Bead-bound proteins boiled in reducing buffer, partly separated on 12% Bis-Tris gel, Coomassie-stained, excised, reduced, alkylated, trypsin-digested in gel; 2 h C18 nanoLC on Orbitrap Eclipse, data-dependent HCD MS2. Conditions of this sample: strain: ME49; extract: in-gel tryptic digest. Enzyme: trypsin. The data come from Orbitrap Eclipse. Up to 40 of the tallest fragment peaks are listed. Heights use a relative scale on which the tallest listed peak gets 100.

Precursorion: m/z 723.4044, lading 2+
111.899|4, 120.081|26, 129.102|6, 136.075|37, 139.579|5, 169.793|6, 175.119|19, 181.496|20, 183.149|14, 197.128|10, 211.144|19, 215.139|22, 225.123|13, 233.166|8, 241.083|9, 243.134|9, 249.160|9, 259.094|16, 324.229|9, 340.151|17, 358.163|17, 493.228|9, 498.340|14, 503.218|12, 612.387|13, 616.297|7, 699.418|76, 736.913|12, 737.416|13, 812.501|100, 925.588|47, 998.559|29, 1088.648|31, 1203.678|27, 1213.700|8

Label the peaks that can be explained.
136.08 = imm Y, 175.12 = y1, 183.15 = int. PL-CO, 211.14 = int. PL, 215.14 = a2, 225.12 = b2-H2O, 243.13 = b2, 324.23 = int. PLI, 340.15 = b3-H2O, 358.16 = b3, 498.34 = y4, 503.22 = b4-H2O, 612.39 = y5, 616.30 = b5-H2O, 699.42 = y6, 812.50 = y7, 925.59 = y8, 1088.65 = y9, 1203.68 = y10

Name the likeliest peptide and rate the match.
ELDYLLSNPLIR, very high, 99%

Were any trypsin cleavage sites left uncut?
No missed cleavages.

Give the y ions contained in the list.
y1, y4, y5, y6, y7, y8, y9 and y10.